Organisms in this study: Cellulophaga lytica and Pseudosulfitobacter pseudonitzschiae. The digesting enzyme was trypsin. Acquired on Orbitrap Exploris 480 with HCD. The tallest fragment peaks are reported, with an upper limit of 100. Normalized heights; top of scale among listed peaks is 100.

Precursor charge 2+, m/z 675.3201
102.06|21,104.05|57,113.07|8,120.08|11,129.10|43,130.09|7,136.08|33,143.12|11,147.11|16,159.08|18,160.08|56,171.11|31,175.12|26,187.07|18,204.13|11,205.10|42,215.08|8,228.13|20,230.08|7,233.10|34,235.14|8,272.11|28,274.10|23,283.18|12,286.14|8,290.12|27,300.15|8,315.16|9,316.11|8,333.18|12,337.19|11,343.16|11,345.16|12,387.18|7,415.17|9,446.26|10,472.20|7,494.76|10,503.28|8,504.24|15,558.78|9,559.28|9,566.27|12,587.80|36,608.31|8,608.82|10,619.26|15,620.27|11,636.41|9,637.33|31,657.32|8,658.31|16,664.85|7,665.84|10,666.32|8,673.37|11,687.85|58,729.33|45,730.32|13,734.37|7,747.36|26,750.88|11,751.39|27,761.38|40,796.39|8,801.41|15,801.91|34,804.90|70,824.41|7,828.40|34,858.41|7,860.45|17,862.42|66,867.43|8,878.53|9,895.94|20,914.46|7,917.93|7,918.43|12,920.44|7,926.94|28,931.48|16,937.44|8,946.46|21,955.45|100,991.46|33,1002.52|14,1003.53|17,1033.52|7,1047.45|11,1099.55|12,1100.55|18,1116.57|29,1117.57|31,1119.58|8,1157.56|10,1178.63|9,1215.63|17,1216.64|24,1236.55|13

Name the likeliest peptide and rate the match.
  LGGMYVYYNNR (99%)

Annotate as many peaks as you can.
* 104.05 = immonium M
* 729.33 = y5
* 828.40 = y6
* 991.46 = y7
* 136.08 = immonium Y
* 171.11 = b2
* 175.12 = y1
* 228.13 = b3
* 1236.55 = y10
* 566.27 = y4
* 143.12 = a2
* 666.32 = parent-H2O(2+)

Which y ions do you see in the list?
y1, y4, y5, y6, y7 and y10.